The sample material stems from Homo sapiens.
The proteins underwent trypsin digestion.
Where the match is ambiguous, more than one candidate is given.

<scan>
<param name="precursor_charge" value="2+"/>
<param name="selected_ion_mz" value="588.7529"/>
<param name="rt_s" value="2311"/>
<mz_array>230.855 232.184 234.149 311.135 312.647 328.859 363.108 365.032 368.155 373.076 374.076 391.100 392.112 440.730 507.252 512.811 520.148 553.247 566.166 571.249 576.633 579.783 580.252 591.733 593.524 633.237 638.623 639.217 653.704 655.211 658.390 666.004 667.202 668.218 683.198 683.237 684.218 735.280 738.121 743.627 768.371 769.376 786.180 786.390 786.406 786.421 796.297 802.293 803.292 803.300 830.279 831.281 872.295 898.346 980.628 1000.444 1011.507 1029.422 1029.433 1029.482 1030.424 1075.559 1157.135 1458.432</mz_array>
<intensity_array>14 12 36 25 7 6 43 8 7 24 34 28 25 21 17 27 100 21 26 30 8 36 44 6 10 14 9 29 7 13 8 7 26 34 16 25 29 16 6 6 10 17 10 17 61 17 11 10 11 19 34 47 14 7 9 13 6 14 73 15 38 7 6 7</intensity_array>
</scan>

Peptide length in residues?
Residue count: 8.

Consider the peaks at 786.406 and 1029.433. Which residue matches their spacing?
With a residue mass of 243.030, tyrosine (Y) with phosphorylation matches the gap of 243.027.

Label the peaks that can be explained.
786.406 [y6] | 1029.433 [y7] | 391.100 [b2] | 520.148 [b3] | 830.279 [b5] | 769.376 [y6-NH3] | 363.108 [a2]

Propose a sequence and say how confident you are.
FY(ph)EFYLSK (99%)

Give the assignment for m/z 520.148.
At m/z 520.148: b3, corresponding to the first 3 residues (FYE), charge 1+.